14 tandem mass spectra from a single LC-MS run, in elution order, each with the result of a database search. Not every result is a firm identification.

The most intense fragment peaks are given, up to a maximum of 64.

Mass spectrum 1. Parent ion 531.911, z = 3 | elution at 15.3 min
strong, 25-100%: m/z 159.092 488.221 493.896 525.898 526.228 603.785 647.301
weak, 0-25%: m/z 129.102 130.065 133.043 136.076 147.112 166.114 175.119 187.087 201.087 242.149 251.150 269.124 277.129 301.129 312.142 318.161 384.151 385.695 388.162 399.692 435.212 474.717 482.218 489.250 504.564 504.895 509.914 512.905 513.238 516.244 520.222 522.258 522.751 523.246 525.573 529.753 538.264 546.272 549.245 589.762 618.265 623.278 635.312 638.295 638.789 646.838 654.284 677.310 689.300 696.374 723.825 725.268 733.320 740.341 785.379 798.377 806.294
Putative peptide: GGWSDNGC[Carbamidomethyl]SVKDRR
Posterior probability: 99%
PTMs: carbamidomethylation on C8 | Explained intensity: 44% | Neutral mass: 1592.711 Da
Ions assigned:
- 133.04: imm. C(cam)
- 159.09: imm. W
- 166.11: y2^2
- 175.12: y1
- 301.13: b3
- 388.16: b4
- 489.25: y8^2
- 493.90: y12^3
- 512.91: y13^3
- 513.24: y13^3 iso1
- 546.27: y9^2
- 603.79: y10^2
- 638.30: y11-18^2
- 638.79: y11-17^2
- 647.30: y11^2
- 740.34: y12^2

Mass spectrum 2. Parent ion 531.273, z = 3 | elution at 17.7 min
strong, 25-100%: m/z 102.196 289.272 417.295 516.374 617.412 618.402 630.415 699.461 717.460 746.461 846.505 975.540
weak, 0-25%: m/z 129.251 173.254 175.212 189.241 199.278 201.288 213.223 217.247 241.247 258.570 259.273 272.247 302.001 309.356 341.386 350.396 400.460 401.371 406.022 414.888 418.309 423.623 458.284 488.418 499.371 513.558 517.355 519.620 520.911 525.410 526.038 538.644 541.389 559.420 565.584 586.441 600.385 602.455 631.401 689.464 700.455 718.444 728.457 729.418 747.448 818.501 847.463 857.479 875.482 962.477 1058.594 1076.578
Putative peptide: TRLSTASEETVQNR
Posterior probability: 60%
Also possible: something else 40%
Neutral mass: 1590.797 Da
Ions assigned: none made

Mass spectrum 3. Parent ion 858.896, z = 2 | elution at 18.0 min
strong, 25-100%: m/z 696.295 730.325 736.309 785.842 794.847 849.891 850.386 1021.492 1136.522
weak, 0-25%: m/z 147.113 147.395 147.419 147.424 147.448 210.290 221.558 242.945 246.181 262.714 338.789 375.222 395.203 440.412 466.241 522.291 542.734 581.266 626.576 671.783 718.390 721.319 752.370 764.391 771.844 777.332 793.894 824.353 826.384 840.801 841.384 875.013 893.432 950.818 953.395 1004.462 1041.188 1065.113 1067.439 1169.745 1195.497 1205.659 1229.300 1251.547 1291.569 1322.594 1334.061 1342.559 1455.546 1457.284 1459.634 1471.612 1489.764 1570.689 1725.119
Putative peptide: KEHADDQEGGQFEVK
Posterior probability: 99%
PTMs: none | Explained intensity: 81% | Neutral mass: 1715.777 Da
Ions assigned:
- 147.11: y1
- 246.18: y2
- 375.22: y3
- 395.20: b3
- 466.24: b4
- 522.29: y4
- 581.27: b5
- 671.78: b12^2
- 696.30: b6
- 721.32: y13-18^2
- 730.33: y13^2
- 736.31: b13^2
- 764.39: y7
- 777.33: b14-17^2
- 785.84: b14^2
- 794.85: y14^2
- 824.35: b7
- 849.89: precursor-18^2
- 850.39: precursor-17^2
- 893.43: y8
- 953.40: b8
- 1004.46: y9-17
- 1021.49: y9
- 1067.44: b10
- 1136.52: y10
- 1195.50: b11
- 1251.55: y11
- 1322.59: y12
- 1342.56: b12
- 1459.63: y13
- 1471.61: b13
- 1570.69: b14

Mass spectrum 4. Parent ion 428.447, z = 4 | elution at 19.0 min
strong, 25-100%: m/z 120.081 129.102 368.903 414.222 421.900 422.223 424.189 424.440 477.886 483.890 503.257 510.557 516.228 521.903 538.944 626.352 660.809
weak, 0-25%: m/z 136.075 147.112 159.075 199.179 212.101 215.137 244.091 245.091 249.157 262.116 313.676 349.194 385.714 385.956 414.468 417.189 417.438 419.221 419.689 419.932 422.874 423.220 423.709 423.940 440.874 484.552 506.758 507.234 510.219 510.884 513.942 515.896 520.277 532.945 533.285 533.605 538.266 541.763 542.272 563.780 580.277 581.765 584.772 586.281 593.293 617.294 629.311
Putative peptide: FNESAAERHTNFC[Carbamidomethyl]K
Posterior probability: 90%
PTMs: carbamidomethylation on C13 | Explained intensity: 34% | Neutral mass: 1709.759 Da
Ions assigned:
- 120.08: imm. F
- 129.10: y1-18
- 147.11: y1
- 245.09: b2-17
- 262.12: b2
- 423.94: precursor-18^4
- 424.19: precursor-17^4
- 424.44: precursor-17^4 iso1
- 440.87: y11^3
- 483.89: y12^3
- 521.90: y13^3
- 581.77: y9^2
- 617.29: y10^2
- 660.81: y11^2

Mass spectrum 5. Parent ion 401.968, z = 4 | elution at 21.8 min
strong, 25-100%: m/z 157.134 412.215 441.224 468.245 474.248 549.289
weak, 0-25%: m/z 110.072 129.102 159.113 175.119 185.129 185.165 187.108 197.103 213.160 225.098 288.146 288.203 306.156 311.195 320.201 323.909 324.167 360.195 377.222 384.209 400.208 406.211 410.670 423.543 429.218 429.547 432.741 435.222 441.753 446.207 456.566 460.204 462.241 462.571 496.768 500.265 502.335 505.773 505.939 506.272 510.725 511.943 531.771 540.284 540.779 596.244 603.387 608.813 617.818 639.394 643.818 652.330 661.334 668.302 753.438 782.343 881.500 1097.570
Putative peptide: ALVSHSEGANHTLLR
Posterior probability: 99%
PTMs: none | Explained intensity: 76% | Neutral mass: 1603.843 Da
Ions assigned:
- 110.07: imm. H
- 157.13: a2
- 159.11: internal VS-28
- 175.12: y1
- 185.13: b2
- 185.17: internal LV-28
- 187.11: internal VS
- 197.10: internal SH-28
- 213.16: internal LV
- 225.10: internal SH
- 288.20: y2
- 306.16: internal VSH-18
- 311.20: y5-18^2
- 320.20: y5^2
- 324.17: internal VSH
- 377.22: y6^2
- 384.21: y14^4
- 412.22: y11^3
- 432.74: y8-17^2
- 441.22: y12^3
- 474.25: y13^3
- 496.77: y9-18^2
- 502.34: y4
- 505.77: y9^2
- 511.94: y14^3
- 540.28: y10-18^2
- 540.78: y10-17^2
- 549.29: y10^2
- 608.81: y11-18^2
- 617.82: y11^2
- 639.39: y5
- 652.33: y12-18^2
- 661.33: y12^2
- 753.44: y6
- 881.50: y8
- 1097.57: y10

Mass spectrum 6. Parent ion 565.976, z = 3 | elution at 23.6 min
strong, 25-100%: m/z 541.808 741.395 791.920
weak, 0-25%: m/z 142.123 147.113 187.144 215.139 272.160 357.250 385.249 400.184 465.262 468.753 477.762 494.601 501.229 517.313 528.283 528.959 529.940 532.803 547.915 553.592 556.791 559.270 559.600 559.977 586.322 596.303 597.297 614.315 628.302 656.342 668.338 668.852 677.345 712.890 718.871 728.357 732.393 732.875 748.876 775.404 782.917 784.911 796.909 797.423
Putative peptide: ITGINDPRLRNPSDK
Posterior probability: 90%
PTMs: none | Explained intensity: 89% | Neutral mass: 1694.906 Da
Ions assigned:
- 147.11: y1
- 187.14: a2
- 215.14: b2
- 272.16: b3
- 357.25: a4
- 385.25: b4
- 400.18: internal GIND
- 494.60: y13^3
- 528.28: y14^3
- 532.80: y9-18^2
- 541.81: y9^2
- 559.98: precursor-18^3
- 586.32: a6
- 596.30: b6-18
- 614.32: b6
- 656.34: y11^2
- 712.89: y12^2
- 732.39: y13-18^2
- 732.88: y13-17^2
- 741.40: y13^2
- 775.40: b14^2
- 782.92: y14-18^2
- 791.92: y14^2

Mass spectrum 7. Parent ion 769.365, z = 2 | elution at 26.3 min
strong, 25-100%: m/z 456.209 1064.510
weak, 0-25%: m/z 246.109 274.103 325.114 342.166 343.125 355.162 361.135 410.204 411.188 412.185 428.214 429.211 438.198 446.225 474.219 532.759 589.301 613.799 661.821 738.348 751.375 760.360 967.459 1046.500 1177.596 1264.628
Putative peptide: DGTSIPSESSTESLK
Posterior probability: 90%
PTMs: none | Explained intensity: 85% | Neutral mass: 1536.715 Da
Ions assigned:
- 246.11: a3
- 274.10: b3
- 343.13: b4-18
- 361.14: b4
- 446.23: a5
- 456.21: b5-18
- 474.22: b5
- 532.76: y10^2
- 589.30: y11^2
- 760.36: precursor-18^2
- 967.46: y9
- 1046.50: y10-18
- 1064.51: y10
- 1177.60: y11
- 1264.63: y12

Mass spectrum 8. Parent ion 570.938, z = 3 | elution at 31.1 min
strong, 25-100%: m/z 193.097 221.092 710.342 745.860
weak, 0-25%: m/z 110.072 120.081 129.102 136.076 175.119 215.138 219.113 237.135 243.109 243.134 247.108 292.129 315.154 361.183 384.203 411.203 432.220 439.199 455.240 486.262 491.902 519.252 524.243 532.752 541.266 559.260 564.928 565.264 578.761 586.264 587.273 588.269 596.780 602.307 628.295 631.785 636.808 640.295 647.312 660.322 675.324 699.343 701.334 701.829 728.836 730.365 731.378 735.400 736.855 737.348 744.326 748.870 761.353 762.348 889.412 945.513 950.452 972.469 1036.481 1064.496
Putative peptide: GYAFVHFQNQSAADR
Posterior probability: 99%
PTMs: none | Explained intensity: 91% | Neutral mass: 1709.792 Da
Ions assigned:
- 110.07: imm. H
- 120.08: imm. F
- 136.08: imm. Y
- 175.12: y1
- 193.10: a2
- 219.11: internal AF
- 221.09: b2
- 237.14: internal VH
- 243.11: internal QN
- 292.13: b3
- 315.15: y6-18^2
- 361.18: y3
- 384.20: internal FVH
- 411.20: a4
- 432.22: y4
- 439.20: b4
- 455.24: internal AFVH
- 519.25: y5
- 524.24: b9-17^2
- 532.75: b9^2
- 564.93: precursor-18^3
- 565.26: precursor-17^3
- 578.76: y10-17^2
- 587.27: y10^2
- 588.27: b10-17^2
- 596.78: b10^2
- 628.30: y11-17^2
- 631.79: b11-17^2
- 636.81: y11^2
- 640.30: b11^2
- 647.31: y6
- 675.32: b6
- 701.33: y12-18^2
- 701.83: y12-17^2
- 710.34: y12^2
- 736.86: y13-18^2
- 737.35: y13-17^2
- 744.33: y7-17
- 745.86: y13^2
- 761.35: y7
- 889.41: y8
- 950.45: b8
- 1036.48: y9
- 1064.50: b9

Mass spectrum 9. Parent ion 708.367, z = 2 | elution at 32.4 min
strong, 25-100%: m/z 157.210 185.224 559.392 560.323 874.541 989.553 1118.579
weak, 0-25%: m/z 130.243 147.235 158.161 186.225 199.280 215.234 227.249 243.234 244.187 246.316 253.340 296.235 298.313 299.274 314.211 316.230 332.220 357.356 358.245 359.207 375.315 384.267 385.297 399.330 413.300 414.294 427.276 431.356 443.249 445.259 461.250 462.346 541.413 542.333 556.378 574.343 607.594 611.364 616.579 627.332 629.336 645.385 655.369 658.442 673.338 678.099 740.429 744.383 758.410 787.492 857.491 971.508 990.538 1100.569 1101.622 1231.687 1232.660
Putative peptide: AILEDSEVPSEVK
Posterior probability: 60%
Also possible: something else 40%
Neutral mass: 1414.719 Da
Ions assigned: none made

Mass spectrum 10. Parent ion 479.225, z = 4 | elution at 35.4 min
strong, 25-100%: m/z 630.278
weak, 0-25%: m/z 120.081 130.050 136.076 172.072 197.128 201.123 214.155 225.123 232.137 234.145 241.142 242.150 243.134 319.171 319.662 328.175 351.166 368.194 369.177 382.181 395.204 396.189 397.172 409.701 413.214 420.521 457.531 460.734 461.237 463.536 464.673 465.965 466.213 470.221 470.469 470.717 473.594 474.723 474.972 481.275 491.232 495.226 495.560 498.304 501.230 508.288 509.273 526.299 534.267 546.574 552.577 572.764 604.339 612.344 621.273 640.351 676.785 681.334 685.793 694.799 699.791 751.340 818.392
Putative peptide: QIGNLEDYYHFYHSK
Posterior probability: 99%
PTMs: none | Explained intensity: 77% | Neutral mass: 1912.871 Da
Ions assigned:
- 120.08: imm. F
- 136.08: imm. Y
- 172.07: internal GN
- 214.16: a2
- 225.12: b2-17
- 234.15: y2
- 242.15: b2
- 243.13: internal LE
- 382.18: y8^3
- 395.20: b4-18
- 396.19: b4-17
- 409.70: y6^2
- 413.21: b4
- 420.52: y9^3
- 463.54: y10^3
- 474.72: precursor-18^4
- 474.97: precursor-17^4
- 491.23: y7^2
- 498.30: a5
- 501.23: y11^3
- 508.29: b5-18
- 509.27: b5-17
- 526.30: b5
- 534.27: y4
- 572.76: y8^2
- 621.27: y9-18^2
- 630.28: y9^2
- 681.33: y5
- 685.79: y10-18^2
- 694.80: y10^2
- 751.34: y11^2
- 818.39: y6

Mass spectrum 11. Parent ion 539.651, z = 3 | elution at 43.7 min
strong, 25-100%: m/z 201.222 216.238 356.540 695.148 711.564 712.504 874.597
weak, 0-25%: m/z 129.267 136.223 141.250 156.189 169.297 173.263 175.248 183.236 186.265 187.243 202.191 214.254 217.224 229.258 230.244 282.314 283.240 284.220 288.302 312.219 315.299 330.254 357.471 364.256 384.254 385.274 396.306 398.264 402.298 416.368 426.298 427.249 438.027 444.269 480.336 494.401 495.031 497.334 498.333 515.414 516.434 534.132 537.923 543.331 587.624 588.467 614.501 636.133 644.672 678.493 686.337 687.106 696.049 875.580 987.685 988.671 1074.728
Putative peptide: DITNVSLYPVVKIR
Posterior probability: 60%
Also possible: something else 40%
Neutral mass: 1615.931 Da
Ions assigned:
- 498.33: y4-17

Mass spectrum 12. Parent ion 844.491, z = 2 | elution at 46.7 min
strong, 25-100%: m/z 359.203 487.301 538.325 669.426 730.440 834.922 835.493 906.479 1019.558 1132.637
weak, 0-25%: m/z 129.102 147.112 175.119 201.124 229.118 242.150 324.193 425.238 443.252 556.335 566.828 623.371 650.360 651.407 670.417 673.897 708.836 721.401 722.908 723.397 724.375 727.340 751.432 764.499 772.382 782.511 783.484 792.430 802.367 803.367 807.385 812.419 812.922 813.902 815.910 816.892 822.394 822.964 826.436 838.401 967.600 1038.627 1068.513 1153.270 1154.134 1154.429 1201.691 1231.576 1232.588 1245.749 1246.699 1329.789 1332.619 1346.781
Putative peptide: EVLTLLINAAYKPSR
Posterior probability: 99%
PTMs: none | Explained intensity: 73% | Neutral mass: 1686.967 Da
Ions assigned:
- 175.12: y1
- 201.12: a2
- 229.12: b2
- 324.19: b3-18
- 359.20: y3
- 425.24: b4-18
- 443.25: b4
- 487.30: y4
- 538.33: b5-18
- 556.34: b5
- 566.83: y10^2
- 623.37: y11^2
- 650.36: y5
- 651.41: b6-18
- 669.43: b6
- 673.90: y12^2
- 721.40: y6
- 730.44: y13^2
- 764.50: b7-18
- 782.51: b7
- 792.43: y7
- 835.49: precursor-18^2
- 906.48: y8
- 967.60: b9
- 1019.56: y9
- 1038.63: b10
- 1132.64: y10
- 1201.69: b11
- 1245.75: y11
- 1329.79: b12
- 1346.78: y12

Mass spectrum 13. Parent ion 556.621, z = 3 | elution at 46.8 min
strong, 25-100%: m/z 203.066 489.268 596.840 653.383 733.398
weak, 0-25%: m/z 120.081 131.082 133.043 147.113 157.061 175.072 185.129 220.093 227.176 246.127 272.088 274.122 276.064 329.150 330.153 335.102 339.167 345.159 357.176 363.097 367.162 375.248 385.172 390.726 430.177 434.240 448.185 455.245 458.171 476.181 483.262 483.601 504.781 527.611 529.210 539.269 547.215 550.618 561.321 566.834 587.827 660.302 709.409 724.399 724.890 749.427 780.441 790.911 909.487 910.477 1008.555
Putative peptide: SDC[Carbamidomethyl]IALVEAFKTWK
Posterior probability: 99%
PTMs: carbamidomethylation on C3 | Explained intensity: 91% | Neutral mass: 1666.841 Da
Ions assigned:
- 120.08: imm. F
- 133.04: imm. C(cam)
- 147.11: y1
- 175.07: a2
- 185.13: internal IA
- 203.07: b2
- 246.13: internal C[Carbamidomethyl]I-28
- 274.12: internal C[Carbamidomethyl]I
- 276.06: internal DC[Carbamidomethyl]
- 335.10: a3
- 345.16: internal C[Carbamidomethyl]IA
- 363.10: b3
- 390.73: y6^2
- 434.24: y3
- 448.19: a4
- 455.25: y7^2
- 458.17: b4-18
- 476.18: b4
- 489.27: y12^3
- 504.78: y8^2
- 527.61: y13^3
- 529.21: b5-18
- 547.22: b5
- 550.62: precursor-18^3
- 561.32: y9^2
- 596.84: y10^2
- 653.38: y11^2
- 660.30: b6
- 709.41: y5
- 724.40: y12-18^2
- 724.89: y12-17^2
- 733.40: y12^2
- 780.44: y6
- 790.91: y13^2
- 909.49: y7
- 1008.56: y8

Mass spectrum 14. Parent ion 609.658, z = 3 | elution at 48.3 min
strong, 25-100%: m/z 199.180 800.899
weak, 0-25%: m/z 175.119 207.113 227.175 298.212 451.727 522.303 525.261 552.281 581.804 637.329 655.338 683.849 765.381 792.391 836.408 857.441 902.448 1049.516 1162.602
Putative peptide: IIAYGFLFHQDAYLR
Posterior probability: 99%
PTMs: none | Explained intensity: 89% | Neutral mass: 1825.952 Da
Ions assigned:
- 175.12: y1
- 199.18: a2
- 227.18: b2
- 298.21: b3
- 451.73: y7^2
- 522.30: y4
- 525.26: y8^2
- 581.80: y9^2
- 637.33: y5
- 655.34: y10^2
- 683.85: y11^2
- 792.39: y13-17^2
- 800.90: y13^2
- 857.44: y14^2
- 902.45: y7
- 1049.52: y8
- 1162.60: y9

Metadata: Conditions of this sample: run type: standard. Acquired with HCD fragmentation. The sample consists of synthetic peptides.